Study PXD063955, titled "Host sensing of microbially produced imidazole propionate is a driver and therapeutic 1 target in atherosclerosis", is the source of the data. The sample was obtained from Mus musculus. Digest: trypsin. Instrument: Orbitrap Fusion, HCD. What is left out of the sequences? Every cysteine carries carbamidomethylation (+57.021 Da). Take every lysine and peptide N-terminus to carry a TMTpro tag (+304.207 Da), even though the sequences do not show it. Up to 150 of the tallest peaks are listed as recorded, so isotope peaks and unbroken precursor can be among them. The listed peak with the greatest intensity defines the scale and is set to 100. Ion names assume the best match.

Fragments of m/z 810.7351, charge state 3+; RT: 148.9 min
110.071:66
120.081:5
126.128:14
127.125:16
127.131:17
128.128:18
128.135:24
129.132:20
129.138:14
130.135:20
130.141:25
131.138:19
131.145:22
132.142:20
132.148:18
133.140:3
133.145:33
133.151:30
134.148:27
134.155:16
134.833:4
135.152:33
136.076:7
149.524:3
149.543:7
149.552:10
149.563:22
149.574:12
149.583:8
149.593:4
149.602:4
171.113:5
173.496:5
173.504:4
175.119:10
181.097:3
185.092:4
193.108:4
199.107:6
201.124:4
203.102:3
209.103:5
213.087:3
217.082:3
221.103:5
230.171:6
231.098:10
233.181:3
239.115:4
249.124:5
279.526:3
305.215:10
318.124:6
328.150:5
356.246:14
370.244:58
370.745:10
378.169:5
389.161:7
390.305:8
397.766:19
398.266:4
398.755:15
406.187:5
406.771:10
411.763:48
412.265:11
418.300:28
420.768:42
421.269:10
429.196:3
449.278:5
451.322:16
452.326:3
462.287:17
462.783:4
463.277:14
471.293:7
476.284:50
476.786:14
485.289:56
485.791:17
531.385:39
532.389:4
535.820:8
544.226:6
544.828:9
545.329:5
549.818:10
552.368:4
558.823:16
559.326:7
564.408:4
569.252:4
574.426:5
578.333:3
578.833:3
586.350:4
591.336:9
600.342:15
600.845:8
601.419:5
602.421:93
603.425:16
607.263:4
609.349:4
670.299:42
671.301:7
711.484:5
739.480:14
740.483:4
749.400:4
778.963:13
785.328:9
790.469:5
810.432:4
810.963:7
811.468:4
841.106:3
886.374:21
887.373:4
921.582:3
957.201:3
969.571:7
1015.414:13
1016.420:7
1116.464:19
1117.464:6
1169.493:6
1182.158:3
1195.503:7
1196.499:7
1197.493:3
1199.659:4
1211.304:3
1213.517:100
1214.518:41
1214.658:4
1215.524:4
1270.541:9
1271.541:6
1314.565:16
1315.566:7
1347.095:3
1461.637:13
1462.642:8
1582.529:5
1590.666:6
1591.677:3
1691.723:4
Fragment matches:
175.119  y(1) +R
406.187  y(3) +AC
569.252  y(4) +Y
670.299  y(5) +T
785.328  y(6) +D
886.374  y(7) +T
1015.414  y(8) +E
1116.464  y(9) +T
1213.517  y(10) +P
607.263  y(10)^2
1314.565  y(11) +T
1461.637  y(12) +F
1590.666  y(13) +E
1691.723  y(14) +T
418.300  b(1) +I
531.385  b(2) +L
602.421  b(3) +A
739.480  b(4) +H
370.244  b(4)^2
420.768  b(5)^2 +T
969.571  b(6) +E
485.289  b(6)^2
558.823  b(7)^2 +F
609.349  b(8)^2 +T
318.124  y(2)-NH3
389.161  y(3)-NH3
1195.503  y(10)-H2O
411.763  b(5)-H2O^2
476.284  b(6)-H2O^2
549.818  b(7)-H2O^2
600.342  b(8)-H2O^2
390.305  a(1)
574.426  a(3)
711.484  a(4)
171.113  TP-CO internal
181.097  TP-H2O internal
199.107  TP internal
203.102  TE-CO internal
209.103  AH internal
213.087  TE-H2O internal
217.082  TD internal
221.103  HT-H2O internal
231.098  TE internal
239.115  HT internal
249.124  FT internal
328.150  PTE internal
378.169  TEF internal
429.196  TPTE internal
544.226  PTETD internal
110.071  imm. H
120.081  imm. F
136.076  imm. Y
305.215  whole tag
126.128  reporter
127.125  reporter
127.131  reporter
128.128  reporter
128.135  reporter
129.132  reporter
129.138  reporter
130.135  reporter
130.141  reporter
131.138  reporter
131.145  reporter
132.142  reporter
132.148  reporter
133.140  reporter
133.145  reporter
133.151  reporter
134.148  reporter
134.155  reporter
135.152  reporter
370.745  b(4)^2 13C
412.265  b(5)-H2O^2 13C
421.269  b(5)^2 13C
476.786  b(6)-H2O^2 13C
485.791  b(6)^2 13C
532.389  b(2) 13C
559.326  b(7)^2 13C
600.845  b(8)-H2O^2 13C
603.425  b(3) 13C
671.301  y(5) 13C
740.483  b(4) 13C
887.373  y(7) 13C
1016.420  y(8) 13C
1117.464  y(9) 13C
1196.499  y(10)-H2O 13C
1197.493  y(10)-H2O 13C2
1214.518  y(10) 13C
1215.524  y(10) 13C2
1315.566  y(11) 13C
1462.642  y(12) 13C
1591.677  y(13) 13C
Ranked matches: {"ILAHTEFTPTETDTYACR": "99%"}
PTMs: only the fixed ones
Chemical formula: C100[13C]7H165N25[15N]2O35S
Calculated monoisotopic mass: 2429.1858 Da
Species: Mus musculus
Termini: one end was not made by the enzyme
Order taken from the database: A16-C17